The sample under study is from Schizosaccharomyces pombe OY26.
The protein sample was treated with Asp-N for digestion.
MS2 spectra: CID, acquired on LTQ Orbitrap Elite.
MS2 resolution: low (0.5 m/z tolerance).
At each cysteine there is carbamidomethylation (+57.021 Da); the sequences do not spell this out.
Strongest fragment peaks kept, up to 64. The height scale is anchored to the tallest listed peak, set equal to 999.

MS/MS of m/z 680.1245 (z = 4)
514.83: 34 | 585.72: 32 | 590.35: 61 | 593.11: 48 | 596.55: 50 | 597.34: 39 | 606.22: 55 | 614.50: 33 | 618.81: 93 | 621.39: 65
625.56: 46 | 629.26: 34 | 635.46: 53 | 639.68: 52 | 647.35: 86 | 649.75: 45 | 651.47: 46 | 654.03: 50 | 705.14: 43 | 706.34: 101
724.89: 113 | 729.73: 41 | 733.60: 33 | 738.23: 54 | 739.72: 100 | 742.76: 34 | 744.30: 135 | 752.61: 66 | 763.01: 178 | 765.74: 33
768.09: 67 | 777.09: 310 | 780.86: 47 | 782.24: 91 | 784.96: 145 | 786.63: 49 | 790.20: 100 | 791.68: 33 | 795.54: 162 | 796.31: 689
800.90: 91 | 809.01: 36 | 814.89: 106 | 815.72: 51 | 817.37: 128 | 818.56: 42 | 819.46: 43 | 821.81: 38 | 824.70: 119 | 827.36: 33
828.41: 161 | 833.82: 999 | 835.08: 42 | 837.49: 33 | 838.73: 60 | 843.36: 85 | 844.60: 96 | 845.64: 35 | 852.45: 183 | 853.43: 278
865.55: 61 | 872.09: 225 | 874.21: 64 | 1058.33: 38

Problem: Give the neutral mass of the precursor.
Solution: 2716.469 Da, which is the difference m/z − 1.00728 multiplied by 4.

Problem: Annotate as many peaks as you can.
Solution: 843.36 (b8), 739.72 (b14^2), 777.09 (b22^3), 833.82 (b24^3 +GI), 844.60 (b16^2 or y25^3)

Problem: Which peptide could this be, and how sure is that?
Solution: DAVRSGAWKGYTGKPIKSIVNVGIGGS, 99%

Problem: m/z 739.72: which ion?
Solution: The peak at m/z 739.72 belongs to b14^2, i.e. the first 14 residues (DAVRSGAWKGYTGK), charge 2+.

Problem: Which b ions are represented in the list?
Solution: b8, b14, b22 and b24.

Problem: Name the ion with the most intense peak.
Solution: Identity of m/z 833.82: b24^3 - the first 24 residues (DAVRSGAWKGYTGKPIKSIVNVGI), charge 3+.